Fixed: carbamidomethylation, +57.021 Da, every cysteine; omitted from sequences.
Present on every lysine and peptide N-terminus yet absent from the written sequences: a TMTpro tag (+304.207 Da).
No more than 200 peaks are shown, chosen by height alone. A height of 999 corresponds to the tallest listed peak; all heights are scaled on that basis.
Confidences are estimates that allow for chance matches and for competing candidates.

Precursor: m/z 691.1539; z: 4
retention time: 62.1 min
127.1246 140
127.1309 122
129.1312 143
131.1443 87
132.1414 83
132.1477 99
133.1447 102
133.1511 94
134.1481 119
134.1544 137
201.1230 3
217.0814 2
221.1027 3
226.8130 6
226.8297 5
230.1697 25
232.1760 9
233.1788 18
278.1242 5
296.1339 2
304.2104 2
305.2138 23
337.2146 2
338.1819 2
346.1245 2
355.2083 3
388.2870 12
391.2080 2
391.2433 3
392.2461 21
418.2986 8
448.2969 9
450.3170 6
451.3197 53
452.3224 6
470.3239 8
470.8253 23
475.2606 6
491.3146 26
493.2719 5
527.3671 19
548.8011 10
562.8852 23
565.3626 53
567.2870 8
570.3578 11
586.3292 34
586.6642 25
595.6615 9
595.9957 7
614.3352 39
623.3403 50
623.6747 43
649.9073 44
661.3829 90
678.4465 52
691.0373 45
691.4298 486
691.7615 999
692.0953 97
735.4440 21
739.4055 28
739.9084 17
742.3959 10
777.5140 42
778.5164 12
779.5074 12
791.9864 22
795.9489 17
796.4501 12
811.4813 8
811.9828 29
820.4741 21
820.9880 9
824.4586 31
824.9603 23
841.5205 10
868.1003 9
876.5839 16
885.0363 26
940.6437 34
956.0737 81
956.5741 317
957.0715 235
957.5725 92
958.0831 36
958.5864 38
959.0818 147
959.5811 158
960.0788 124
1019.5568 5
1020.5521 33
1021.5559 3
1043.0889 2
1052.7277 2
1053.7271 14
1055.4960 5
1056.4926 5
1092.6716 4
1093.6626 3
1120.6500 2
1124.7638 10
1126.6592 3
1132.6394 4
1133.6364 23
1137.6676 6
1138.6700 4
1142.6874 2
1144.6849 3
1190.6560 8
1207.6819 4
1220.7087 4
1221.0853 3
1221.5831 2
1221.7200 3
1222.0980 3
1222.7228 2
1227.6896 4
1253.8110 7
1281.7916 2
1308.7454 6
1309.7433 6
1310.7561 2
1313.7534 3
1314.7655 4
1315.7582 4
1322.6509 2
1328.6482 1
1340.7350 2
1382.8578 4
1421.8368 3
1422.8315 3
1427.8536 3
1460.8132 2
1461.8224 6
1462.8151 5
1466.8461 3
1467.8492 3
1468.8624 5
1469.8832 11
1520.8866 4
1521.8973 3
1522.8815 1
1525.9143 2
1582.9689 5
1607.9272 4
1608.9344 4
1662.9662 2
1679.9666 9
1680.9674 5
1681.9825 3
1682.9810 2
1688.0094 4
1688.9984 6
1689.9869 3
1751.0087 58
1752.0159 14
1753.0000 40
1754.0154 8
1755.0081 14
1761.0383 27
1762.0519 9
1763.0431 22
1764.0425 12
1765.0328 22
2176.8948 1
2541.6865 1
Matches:
- LGADPTRPDIHLGHTVVINK: likely
- LGADPTRPDIHIGHTVVLNK: long shot
Precursor neutral mass: 2760.586 Da
Annotation (top candidate):
reporter ion: 129.1312
reporter ion: 127.1246
reporter ion: 134.1544
reporter ion: 127.1309
reporter ion: 134.1481
reporter ion: 133.1447
reporter ion: 132.1477
reporter ion: 133.1511
b4+: 661.3829
reporter ion: 131.1443
reporter ion: 132.1414
y1+: 451.3197
y2+: 565.3626
y3+: 678.4465
y4+: 777.5140
b9++: 614.3352
b13++: 824.4586
b11++: 739.4055
b13++ iso1: 824.9603
intact tag: 305.2138
b12++: 795.9489
b11++ iso1: 739.9084
y5+: 876.5839
b12++ iso1: 796.4501
y4+ iso1: 778.5164
b14+++: 595.6615
b1+: 418.2986
int PTRPD: 567.2870
b14+++ iso1: 595.9957
y1+ iso1: 452.3224
int GHT-H2O: 278.1242
b11+++: 493.2719
y8+++: 391.2433
int PTR: 355.2083
int HTV: 338.1819
int GHT: 296.1339
Probably mixed in: SVLSEEALGKK (3+), giving b2+ 491.3146, b4+ 691.4298, b5+ 820.4741, y3+ 940.6437, b7+ 1020.5521, y4+ 1053.7271, y5+ 1124.7638, b8+ 1133.6364, b9+ 1190.6560, y6+ 1253.8110, y8+ 1469.8832, y9+ 1582.9689

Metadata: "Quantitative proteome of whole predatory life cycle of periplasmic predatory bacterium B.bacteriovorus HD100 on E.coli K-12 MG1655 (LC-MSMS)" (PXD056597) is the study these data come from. Sampled organism(s): Bdellovibrio bacteriovorus HD100. Cleavage enzyme: trypsin. The instrument used was Orbitrap Fusion Lumos.